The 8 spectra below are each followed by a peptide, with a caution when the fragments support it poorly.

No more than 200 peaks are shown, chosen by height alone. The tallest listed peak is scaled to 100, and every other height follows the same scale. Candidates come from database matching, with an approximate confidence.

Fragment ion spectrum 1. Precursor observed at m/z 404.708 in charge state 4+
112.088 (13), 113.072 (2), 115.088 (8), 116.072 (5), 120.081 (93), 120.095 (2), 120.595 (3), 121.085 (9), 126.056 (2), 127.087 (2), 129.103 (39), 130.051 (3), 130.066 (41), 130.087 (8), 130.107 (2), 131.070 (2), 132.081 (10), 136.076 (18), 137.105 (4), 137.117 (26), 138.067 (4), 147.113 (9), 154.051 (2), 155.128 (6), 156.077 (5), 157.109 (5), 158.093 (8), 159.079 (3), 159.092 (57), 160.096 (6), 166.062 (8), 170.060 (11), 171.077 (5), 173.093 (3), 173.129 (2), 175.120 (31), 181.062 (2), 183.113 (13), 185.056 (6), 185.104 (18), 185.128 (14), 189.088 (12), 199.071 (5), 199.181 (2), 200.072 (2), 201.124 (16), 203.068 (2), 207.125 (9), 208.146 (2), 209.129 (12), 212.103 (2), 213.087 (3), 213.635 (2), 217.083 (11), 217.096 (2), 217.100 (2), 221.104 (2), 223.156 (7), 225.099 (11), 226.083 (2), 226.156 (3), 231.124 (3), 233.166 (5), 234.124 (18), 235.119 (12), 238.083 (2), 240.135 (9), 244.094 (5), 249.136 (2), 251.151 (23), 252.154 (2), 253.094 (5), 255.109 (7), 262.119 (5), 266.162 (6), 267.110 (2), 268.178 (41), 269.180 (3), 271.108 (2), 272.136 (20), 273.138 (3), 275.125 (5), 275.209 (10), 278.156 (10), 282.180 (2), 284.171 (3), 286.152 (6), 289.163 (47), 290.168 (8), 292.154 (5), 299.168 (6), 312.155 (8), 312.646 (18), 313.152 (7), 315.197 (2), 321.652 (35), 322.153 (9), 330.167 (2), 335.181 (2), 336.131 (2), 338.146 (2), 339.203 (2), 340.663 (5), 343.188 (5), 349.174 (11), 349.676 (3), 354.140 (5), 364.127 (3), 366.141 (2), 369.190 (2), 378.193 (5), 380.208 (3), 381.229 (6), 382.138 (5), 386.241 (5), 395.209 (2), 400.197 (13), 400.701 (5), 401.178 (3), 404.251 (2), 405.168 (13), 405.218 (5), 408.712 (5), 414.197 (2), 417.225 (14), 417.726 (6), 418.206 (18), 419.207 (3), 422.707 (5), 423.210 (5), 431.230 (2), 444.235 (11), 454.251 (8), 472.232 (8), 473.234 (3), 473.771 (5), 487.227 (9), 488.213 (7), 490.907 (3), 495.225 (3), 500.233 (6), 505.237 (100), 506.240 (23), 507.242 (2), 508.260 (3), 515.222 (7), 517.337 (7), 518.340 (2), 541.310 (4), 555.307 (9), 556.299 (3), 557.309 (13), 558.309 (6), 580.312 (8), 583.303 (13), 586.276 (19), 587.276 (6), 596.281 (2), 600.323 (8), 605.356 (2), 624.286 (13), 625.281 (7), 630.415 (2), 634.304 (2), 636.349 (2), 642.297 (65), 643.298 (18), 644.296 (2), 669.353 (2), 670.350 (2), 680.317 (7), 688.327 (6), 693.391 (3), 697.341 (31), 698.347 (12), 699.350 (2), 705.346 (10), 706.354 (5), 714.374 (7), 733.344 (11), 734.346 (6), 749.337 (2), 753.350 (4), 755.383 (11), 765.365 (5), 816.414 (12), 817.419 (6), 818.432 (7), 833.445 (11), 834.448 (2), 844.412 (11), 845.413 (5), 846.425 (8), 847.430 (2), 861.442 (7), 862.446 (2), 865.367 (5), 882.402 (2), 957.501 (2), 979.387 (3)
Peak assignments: 175.120 [y1+], 289.163 [y2+], 418.206 [y3+], 505.237 [y4+], 642.297 [y5+], 321.652 [y5++], 755.383 [y6+], 378.193 [y6++], 600.323 [b4+], 714.374 [b5+], 861.442 [b6+], 556.299 [b8++], 157.109 [y1-H2O+], 158.093 [y1-NH3+], 272.136 [y2-NH3+], 400.197 [y3-H2O+], 401.178 [y3-NH3+], 487.227 [y4-H2O+], 488.213 [y4-NH3+], 624.286 [y5-H2O+], 312.646 [y5-H2O++], 369.190 [y6-H2O++], 500.233 [y8-NH3++], 268.178 [b2-NH3+], 583.303 [b4-NH3+], 292.154 [b4-NH3++], 697.341 [b5-NH3+], 349.174 [b5-NH3++], 844.412 [b6-NH3+], 422.707 [b6-NH3++], 957.501 [b7-NH3+], 833.445 [a6+], 189.088 [internal SE-CO], 199.071 [internal SE-H2O], 217.083 [internal SE], 223.156 [internal IH-CO], 225.099 [internal HS], 226.083 [internal EN-H2O], 234.124 [internal NF-CO], 244.094 [internal EN], 251.151 [internal IH], 262.119 [internal NF], 336.131 [internal HSE-H2O], 343.188 [internal RW], 354.140 [internal HSE], 472.232 [internal RWE], 586.276 [internal RWEN], 112.088 [imm. R-NH3], 120.081 [imm. F], 159.092 [imm. W], 121.085 [imm. F M+1], 160.096 [imm. W M+1], 252.154 [internal IH M+1], 269.180 [b2-NH3+ M+1], 273.138 [y2-NH3+ M+1], 290.168 [y2+ M+1], 322.153 [y5++ M+1], 349.676 [b5-NH3++ M+1], 419.207 [y3+ M+1], 423.210 [b6-NH3++ M+1], 473.234 [internal RWE M+1], 506.240 [y4+ M+1], 507.242 [y4+ M+2], 587.276 [internal RWEN M+1], 643.298 [y5+ M+1], 644.296 [y5+ M+2], 698.347 [b5-NH3+ M+1], 699.350 [b5-NH3+ M+2], 834.448 [a6+ M+1], 845.413 [b6-NH3+ M+1], 862.446 [b6+ M+1]
Proposed sequence: KRWENFIHSENR
Confidence in the match: 0.99
Close rivals: -
Modified residues: none
Taxon: Homo sapiens
Observed mass: 1614.803 Da
Order not shown by the fragments: K1-E4

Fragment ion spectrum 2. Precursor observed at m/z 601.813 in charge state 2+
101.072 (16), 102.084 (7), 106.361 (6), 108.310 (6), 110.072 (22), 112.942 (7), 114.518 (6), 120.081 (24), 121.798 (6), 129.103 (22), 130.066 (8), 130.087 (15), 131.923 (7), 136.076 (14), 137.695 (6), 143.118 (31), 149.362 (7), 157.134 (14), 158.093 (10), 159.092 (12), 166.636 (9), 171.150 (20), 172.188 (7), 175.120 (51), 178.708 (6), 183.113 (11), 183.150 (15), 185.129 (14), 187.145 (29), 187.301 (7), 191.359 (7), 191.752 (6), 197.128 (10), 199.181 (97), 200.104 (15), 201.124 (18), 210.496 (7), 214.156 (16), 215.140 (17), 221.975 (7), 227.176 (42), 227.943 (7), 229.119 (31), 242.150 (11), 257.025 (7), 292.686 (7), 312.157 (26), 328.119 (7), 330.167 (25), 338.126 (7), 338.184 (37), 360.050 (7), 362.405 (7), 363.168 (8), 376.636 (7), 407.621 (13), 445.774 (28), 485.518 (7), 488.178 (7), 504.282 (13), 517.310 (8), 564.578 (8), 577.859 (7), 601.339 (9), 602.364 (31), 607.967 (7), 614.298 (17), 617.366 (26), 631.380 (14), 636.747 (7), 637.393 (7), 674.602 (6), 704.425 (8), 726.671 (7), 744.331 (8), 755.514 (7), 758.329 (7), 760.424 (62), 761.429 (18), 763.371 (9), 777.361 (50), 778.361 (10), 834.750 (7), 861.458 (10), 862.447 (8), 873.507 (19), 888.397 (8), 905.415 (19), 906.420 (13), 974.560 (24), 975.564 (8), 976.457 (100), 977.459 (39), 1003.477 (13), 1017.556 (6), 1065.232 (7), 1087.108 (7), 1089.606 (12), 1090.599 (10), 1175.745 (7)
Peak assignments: 175.120 [y1+], 338.184 [y2+], 614.298 [y4+], 777.361 [y5+], 905.415 [y6+], 976.457 [y7+], 227.176 [b2+], 158.093 [y1-NH3+], 888.397 [y6-NH3+], 199.181 [a2+], 363.168 [internal AQY], 101.072 [imm. Q], 120.081 [imm. F], 136.076 [imm. Y], 778.361 [y5+ M+1], 906.420 [y6+ M+1], 977.459 [y7+ M+1]
Proposed sequence: LLAQYFEYR
Confidence in the match: 0.70
Close rivals: LLAQYFQ[+0.9840]YR, probability 0.20
The evidence is split between these peptides.
Observed mass: 1201.611 Da

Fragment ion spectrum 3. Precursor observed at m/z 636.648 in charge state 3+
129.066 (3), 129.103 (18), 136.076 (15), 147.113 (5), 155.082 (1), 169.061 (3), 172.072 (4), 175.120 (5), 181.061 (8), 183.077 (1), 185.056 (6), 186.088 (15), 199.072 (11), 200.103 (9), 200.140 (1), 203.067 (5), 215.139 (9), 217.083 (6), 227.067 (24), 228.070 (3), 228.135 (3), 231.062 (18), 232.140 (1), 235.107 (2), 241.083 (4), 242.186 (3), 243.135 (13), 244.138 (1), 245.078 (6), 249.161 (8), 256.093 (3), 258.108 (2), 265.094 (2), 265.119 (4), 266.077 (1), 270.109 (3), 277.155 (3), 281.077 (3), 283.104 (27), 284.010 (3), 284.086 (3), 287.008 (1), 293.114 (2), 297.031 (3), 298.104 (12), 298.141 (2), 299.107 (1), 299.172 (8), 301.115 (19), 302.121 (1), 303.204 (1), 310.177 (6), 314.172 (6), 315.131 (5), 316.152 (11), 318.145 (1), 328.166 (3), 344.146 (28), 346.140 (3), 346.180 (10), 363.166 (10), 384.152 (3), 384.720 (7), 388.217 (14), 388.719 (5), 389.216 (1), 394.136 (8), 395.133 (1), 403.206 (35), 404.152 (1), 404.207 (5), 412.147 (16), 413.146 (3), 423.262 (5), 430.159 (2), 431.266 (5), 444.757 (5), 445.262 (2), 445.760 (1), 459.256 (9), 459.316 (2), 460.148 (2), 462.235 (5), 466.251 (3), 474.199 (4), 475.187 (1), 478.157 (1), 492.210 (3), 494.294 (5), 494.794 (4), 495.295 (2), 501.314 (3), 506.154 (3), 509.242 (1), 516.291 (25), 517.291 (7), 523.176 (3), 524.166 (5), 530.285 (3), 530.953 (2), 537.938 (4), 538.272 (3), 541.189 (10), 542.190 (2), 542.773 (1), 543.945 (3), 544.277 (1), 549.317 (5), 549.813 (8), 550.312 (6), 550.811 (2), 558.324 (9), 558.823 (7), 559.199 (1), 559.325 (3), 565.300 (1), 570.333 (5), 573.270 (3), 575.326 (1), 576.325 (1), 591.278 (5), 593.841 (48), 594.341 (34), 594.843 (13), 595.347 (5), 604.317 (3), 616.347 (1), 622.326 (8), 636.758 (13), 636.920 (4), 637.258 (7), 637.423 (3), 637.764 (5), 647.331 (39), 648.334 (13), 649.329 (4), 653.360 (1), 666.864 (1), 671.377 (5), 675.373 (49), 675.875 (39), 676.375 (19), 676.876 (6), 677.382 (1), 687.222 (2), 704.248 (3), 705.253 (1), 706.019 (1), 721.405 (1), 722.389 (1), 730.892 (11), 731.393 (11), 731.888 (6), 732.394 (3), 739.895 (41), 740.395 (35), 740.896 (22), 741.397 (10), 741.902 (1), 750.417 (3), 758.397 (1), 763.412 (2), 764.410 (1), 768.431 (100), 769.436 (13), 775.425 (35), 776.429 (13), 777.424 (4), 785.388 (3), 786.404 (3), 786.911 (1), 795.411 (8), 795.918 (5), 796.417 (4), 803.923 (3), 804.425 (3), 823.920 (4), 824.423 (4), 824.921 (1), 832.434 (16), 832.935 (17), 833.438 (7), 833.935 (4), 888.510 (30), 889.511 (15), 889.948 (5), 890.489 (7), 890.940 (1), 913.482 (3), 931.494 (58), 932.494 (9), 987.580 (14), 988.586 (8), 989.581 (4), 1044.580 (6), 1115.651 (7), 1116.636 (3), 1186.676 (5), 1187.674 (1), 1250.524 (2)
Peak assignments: 175.120 [y1+], 232.140 [y2+], 403.206 [y4+], 516.291 [y5+], 647.331 [y6+], 775.425 [y7+], 388.217 [y7++], 888.510 [y8+], 444.757 [y8++], 987.580 [y9+], 494.294 [y9++], 558.324 [y10++], 1186.676 [y11+], 593.841 [y11++], 675.373 [y12++], 739.895 [y13++], 803.923 [y14++], 832.434 [y15++], 889.948 [y16++], 245.078 [b2+], 430.159 [b4+], 559.199 [b5+], 758.397 [y7-NH3+], 549.813 [y10-NH3++], 666.864 [y12-NH3++], 730.892 [y13-H2O++], 795.411 [y14-NH3++], 823.920 [y15-NH3++], 227.067 [b2-H2O+], 284.086 [b3-H2O+], 412.147 [b4-H2O+], 541.189 [b5-H2O+], 704.248 [b6-H2O+], 217.083 [a2+], 172.072 [internal GN], 186.088 [internal GQ], 200.103 [internal AQ], 200.140 [internal QV-CO], 228.135 [internal QV], 235.107 [internal YA], 242.186 [internal IK], 258.108 [internal QE], 265.119 [internal EY-CO], 293.114 [internal EY], 299.172 [internal AQV], 301.115 [internal DGQ], 315.131 [internal GQE], 363.166 [internal YAQ], 462.235 [internal YAQV], 492.210 [internal QEYA], 136.076 [imm. Y], 228.070 [b2-H2O+ M+1], 302.121 [internal DGQ M+1], 388.719 [y7++ M+1], 404.207 [y4+ M+1], 445.262 [y8++ M+1], 445.760 [y8++ M+2], 494.794 [y9++ M+1], 495.295 [y9++ M+2], 517.291 [y5+ M+1], 542.190 [b5-H2O+ M+1], 550.312 [y10-NH3++ M+1], 550.811 [y10-NH3++ M+2], 558.823 [y10++ M+1], 559.325 [y10++ M+2], 594.341 [y11++ M+1], 594.843 [y11++ M+2], 595.347 [y11++ M+3], 648.334 [y6+ M+1], 675.875 [y12++ M+1], 676.375 [y12++ M+2], 676.876 [y12++ M+3], 705.253 [b6-H2O+ M+1], 731.393 [y13-H2O++ M+1], 731.888 [y13-H2O++ M+2], 732.394 [y13-H2O++ M+3], 740.395 [y13++ M+1], 740.896 [y13++ M+2], 741.397 [y13++ M+3], 776.429 [y7+ M+1], 795.918 [y14-NH3++ M+1], 796.417 [y14-NH3++ M+2], 804.425 [y14++ M+1], 824.423 [y15-NH3++ M+1], 824.921 [y15-NH3++ M+2], 832.935 [y15++ M+1], 833.438 [y15++ M+2], 833.935 [y15++ M+3], 889.511 [y8+ M+1], 988.586 [y9+ M+1], 989.581 [y9+ M+2], 1187.674 [y11+ M+1]
Proposed sequence: EDGQEYAQVIKMLGNGR
Confidence in the match: 0.99
Close rivals: -
Modified residues: none
Observed mass: 1906.922 Da
Order not shown by the fragments: G14-N15

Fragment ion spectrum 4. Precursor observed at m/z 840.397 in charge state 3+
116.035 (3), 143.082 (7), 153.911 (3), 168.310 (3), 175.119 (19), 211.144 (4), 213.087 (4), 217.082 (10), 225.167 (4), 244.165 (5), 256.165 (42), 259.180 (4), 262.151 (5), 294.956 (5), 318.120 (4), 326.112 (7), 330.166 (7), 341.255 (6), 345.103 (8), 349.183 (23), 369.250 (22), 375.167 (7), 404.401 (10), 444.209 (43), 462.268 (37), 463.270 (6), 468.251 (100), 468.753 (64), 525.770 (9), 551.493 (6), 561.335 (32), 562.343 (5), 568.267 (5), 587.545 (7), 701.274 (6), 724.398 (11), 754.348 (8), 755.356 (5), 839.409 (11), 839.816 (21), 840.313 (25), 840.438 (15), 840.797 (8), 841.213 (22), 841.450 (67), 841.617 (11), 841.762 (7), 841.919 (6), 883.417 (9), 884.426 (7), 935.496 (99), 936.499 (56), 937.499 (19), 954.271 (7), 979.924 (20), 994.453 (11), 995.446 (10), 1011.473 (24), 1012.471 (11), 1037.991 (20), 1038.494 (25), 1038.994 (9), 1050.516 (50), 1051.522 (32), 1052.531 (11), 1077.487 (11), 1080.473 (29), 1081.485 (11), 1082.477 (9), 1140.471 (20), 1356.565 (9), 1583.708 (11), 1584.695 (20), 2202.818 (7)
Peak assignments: 175.119 [y1+], 262.151 [y2+], 349.183 [y3+], 462.268 [y4+], 561.335 [y5+], 724.398 [y6+], 935.496 [y8+], 468.251 [y8++], 1050.516 [y9+], 525.770 [y9++], 754.348 [y14++], 1037.991 [y19++], 217.082 [b2+], 330.166 [b3+], 444.209 [b4+], 883.417 [b8+], 1011.473 [b9+], 994.453 [b9-NH3+], 213.087 [internal PD], 345.103 [internal GGDD], 375.167 [internal PNY], 463.270 [y4+ M+1], 468.753 [y8++ M+1], 562.343 [y5+ M+1], 884.426 [b8+ M+1], 936.499 [y8+ M+1], 937.499 [y8+ M+2], 1012.471 [b9+ M+1], 1038.494 [y19++ M+1], 1038.994 [y19++ M+2], 1051.522 [y9+ M+1], 1052.531 [y9+ M+2]
Proposed sequence: TDLNPDNLQGGDDLDPNYVLSSR with an M+1 precursor
Confidence in the match: 0.90
Close rivals: -
Modified residues: none
Taxon: Homo sapiens
Observed mass: 2518.169 Da (M+1 peak)
Order not shown by the fragments: T1-D2, P5-L8, G10-L14, P16-N17

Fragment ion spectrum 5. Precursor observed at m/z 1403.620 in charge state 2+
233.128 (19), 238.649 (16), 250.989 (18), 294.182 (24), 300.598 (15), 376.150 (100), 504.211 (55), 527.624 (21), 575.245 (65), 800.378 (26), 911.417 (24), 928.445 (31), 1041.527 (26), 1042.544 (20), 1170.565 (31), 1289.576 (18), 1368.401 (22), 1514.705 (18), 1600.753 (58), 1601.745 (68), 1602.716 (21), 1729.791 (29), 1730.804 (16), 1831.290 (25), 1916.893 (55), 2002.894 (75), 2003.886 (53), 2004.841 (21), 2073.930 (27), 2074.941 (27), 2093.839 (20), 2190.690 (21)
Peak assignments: 294.182 [y2+], 800.378 [y6+], 928.445 [y7+], 1041.527 [y8+], 1170.565 [y9+], 1600.753 [y13+], 1729.791 [y14+], 2002.894 [y16+], 2073.930 [y17+], 911.417 [y7-NH3+], 376.150 [internal PYD], 504.211 [internal PYDQ], 575.245 [internal PYDQA], 1601.745 [y13+ M+1], 1730.804 [y14+ M+1], 2003.886 [y16+ M+1], 2074.941 [y17+ M+1]
Proposed sequence: DLPYDQASWESEDVEIQDYDLFK with an M+1 precursor
Confidence in the match: 0.55
Close rivals: DLPYDQ[+0.9840]ASWESEDVEIQDYDLFK, probability 0.35
A deamidated peptide is hard to tell from a heavier isotope of the unmodified one.
Taxon: Homo sapiens
Observed mass: 2805.225 Da (M+1 peak)

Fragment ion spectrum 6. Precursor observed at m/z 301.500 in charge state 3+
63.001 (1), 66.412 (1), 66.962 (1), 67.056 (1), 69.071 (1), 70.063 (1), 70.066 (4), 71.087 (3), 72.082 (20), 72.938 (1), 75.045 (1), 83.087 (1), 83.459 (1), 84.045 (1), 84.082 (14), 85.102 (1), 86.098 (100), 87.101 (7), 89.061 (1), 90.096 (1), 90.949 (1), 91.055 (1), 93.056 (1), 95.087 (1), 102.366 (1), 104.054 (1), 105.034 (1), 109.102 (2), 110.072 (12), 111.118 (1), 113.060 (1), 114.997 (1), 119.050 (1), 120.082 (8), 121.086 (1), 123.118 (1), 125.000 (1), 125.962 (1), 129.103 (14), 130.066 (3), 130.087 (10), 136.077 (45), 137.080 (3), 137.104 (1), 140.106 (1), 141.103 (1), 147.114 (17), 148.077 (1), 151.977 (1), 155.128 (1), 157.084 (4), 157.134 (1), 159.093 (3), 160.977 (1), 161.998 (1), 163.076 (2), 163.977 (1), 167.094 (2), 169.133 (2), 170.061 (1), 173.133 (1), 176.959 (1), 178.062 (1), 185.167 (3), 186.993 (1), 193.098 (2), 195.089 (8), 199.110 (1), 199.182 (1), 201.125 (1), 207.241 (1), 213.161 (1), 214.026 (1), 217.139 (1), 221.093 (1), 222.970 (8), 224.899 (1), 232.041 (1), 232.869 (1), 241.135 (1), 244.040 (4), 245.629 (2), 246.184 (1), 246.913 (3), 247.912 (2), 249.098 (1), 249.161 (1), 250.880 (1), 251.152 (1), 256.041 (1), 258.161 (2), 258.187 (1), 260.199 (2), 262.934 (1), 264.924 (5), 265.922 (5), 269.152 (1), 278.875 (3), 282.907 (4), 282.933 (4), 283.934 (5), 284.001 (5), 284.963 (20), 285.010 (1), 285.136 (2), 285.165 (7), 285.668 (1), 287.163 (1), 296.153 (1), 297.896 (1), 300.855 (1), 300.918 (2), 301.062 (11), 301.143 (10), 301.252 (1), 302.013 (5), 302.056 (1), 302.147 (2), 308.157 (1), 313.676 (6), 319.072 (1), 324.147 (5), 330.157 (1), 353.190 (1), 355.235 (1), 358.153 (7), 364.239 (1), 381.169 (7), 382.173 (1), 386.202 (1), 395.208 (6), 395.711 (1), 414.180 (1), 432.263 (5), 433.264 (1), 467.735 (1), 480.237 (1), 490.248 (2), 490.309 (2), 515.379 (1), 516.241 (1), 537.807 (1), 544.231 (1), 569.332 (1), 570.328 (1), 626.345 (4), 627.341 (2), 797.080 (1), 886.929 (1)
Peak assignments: 147.114 [y1+], 246.184 [y2+], 432.263 [y3+], 285.165 [y4++], 626.345 [y5+], 313.676 [y5++], 395.208 [y6++], 129.103 [y1-H2O+], 130.087 [y1-NH3+], 249.161 [a2+], 167.094 [internal GH-CO], 193.098 [internal YG-CO], 195.089 [internal GH], 221.093 [internal YG], 296.153 [internal HW-CO], 324.147 [internal HW], 358.153 [internal YGH], 381.169 [internal GHW], 480.237 [internal GHWV], 544.231 [internal YGHW], 72.082 [imm. V], 84.082 [imm. K-NH3], 86.098 [imm. L/I], 110.072 [imm. H], 136.077 [imm. Y], 159.093 [imm. W], 87.101 [imm. L/I M+1], 137.080 [imm. Y M+1], 285.668 [y4++ M+1], 382.173 [internal GHW M+1], 395.711 [y6++ M+1], 433.264 [y3+ M+1]
Proposed sequence: LYGHWVK
Confidence in the match: 0.80
Close rivals: IYGHWVK, probability 0.10
Leucine and isoleucine cannot be told apart here.
Observed mass: 901.478 Da

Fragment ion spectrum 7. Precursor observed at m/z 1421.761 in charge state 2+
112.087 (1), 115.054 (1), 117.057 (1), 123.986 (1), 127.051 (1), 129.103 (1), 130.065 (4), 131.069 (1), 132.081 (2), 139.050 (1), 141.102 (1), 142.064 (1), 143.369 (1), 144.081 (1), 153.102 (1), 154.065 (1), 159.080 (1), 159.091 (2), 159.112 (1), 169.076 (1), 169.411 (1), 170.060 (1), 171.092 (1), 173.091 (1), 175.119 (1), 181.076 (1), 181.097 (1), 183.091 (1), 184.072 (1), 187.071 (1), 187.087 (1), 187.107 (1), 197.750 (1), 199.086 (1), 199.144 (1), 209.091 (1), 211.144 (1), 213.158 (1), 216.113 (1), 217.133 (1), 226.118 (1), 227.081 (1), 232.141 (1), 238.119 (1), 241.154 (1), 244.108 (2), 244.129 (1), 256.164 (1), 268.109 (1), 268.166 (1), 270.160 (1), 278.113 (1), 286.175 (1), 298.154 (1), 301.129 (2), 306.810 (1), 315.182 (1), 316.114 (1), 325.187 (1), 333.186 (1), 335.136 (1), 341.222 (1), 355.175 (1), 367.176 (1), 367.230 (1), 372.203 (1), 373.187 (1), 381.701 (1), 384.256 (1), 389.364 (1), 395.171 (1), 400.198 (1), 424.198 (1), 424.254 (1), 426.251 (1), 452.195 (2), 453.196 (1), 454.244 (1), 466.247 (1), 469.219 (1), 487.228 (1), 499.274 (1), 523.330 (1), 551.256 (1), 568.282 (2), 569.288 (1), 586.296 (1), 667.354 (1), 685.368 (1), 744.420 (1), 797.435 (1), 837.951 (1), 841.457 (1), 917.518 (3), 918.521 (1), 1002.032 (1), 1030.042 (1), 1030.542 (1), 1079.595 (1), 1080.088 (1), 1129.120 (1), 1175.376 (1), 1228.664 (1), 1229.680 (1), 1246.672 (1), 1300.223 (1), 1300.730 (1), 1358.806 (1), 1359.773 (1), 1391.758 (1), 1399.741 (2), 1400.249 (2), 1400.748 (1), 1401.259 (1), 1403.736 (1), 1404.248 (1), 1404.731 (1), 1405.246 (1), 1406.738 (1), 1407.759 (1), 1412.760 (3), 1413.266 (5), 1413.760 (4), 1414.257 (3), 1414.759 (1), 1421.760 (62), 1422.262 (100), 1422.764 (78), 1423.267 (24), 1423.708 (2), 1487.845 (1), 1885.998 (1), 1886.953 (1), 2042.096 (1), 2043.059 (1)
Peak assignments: 175.119 [y1+], 232.141 [y2+], 333.186 [y3+], 917.518 [y8+], 1358.806 [y12+], 1487.845 [y13+], 1030.042 [y20++], 1079.595 [y21++], 1129.120 [y22++], 1300.223 [y26++], 244.108 [b2+], 301.129 [b3+], 400.198 [b4+], 487.228 [b5+], 586.296 [b6+], 685.368 [b7+], 841.457 [b9+], 315.182 [y3-H2O+], 1228.664 [y11-NH3+], 1885.998 [y18-NH3+], 2042.096 [y20-NH3+], 469.219 [b5-H2O+], 568.282 [b6-H2O+], 667.354 [b7-H2O+], 1246.672 [b25-H2O++], 216.113 [a2+], 372.203 [a4+], 1412.760 [precursor-H2O++], 1421.760 [precursor++], 226.118 [internal GVS-H2O], 244.129 [internal GVS], 256.164 [internal VVG], 268.166 [internal VSV-H2O], 286.175 [internal VSV], 316.114 [internal GEE], 373.187 [internal PFQ], 112.087 [imm. R-NH3], 159.091 [imm. W], 569.288 [b6-H2O+ M+1], 918.521 [y8+ M+1], 1030.542 [y20++ M+1], 1080.088 [y21++ M+1], 1300.730 [y26++ M+1], 1413.266 [precursor-H2O++ M+1], 1413.760 [precursor-H2O++ M+2], 1414.257 [precursor-H2O++ M+3], 1422.262 [precursor++ M+1], 1422.764 [precursor++ M+2], 1423.267 [precursor++ M+3]
Proposed sequence: GWGVSVVVGVAASGEEIATRPFQLVTGR
Confidence in the match: 0.99
Close rivals: -
Modified residues: none
Taxon: Homo sapiens
Observed mass: 2841.507 Da
Order not shown by the fragments: G1-W2, V10-E15, I17-R20, P21-V25

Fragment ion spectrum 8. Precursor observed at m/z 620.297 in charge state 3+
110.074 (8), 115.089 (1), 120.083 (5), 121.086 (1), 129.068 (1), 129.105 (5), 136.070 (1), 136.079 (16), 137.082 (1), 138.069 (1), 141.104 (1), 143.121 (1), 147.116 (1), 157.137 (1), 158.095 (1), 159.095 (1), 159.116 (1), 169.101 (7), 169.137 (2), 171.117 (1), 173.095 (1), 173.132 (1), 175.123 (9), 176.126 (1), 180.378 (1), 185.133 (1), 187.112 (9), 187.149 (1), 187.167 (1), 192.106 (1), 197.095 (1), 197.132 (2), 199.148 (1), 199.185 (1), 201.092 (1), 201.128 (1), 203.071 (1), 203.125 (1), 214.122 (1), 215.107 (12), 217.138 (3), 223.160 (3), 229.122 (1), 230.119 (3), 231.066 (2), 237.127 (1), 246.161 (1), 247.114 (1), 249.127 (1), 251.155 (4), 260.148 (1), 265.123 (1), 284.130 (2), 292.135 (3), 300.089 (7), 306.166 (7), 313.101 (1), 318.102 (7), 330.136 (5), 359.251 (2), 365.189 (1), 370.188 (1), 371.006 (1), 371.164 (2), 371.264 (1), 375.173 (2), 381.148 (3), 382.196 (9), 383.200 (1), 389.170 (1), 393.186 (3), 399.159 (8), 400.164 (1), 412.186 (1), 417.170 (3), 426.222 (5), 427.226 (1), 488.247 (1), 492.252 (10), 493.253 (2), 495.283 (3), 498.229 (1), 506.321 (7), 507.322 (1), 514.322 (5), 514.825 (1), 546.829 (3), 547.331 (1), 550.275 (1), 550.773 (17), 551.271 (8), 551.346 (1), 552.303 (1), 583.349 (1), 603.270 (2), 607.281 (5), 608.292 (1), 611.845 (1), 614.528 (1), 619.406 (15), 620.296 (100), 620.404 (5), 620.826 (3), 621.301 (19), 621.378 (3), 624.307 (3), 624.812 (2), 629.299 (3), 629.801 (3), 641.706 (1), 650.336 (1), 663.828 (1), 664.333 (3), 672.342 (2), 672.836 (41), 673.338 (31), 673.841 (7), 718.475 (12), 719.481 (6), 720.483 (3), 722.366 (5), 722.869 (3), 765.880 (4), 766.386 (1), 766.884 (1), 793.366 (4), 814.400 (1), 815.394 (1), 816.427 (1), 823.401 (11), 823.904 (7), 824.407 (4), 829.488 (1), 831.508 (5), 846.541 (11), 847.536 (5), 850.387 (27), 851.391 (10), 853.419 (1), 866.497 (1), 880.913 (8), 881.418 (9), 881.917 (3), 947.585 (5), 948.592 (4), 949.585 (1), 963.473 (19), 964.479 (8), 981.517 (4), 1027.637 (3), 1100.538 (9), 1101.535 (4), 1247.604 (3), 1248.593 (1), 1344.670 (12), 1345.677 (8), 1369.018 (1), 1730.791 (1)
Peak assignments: 550.275 [y9++], 330.136 [b3+], 158.095 [y1-NH3+], 663.828 [y11-NH3++], 197.095 [b2-H2O+], 313.101 [b3-NH3+], 399.159 [b4-H2O+], 498.229 [b5-H2O+], 620.296 [precursor+++], 110.074 [imm. H], 120.083 [imm. F], 121.086 [imm. F M+1], 400.164 [b4-H2O+ M+1]
Proposed sequence: VN[+0.9840]DSVPFHLGWNSTER
Confidence in the match: 0.55
Close rivals: -
Observed mass: 1857.869 Da

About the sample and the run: organism=Homo sapiens. The digestion used trypsin. How were the ions fragmented? By HCD.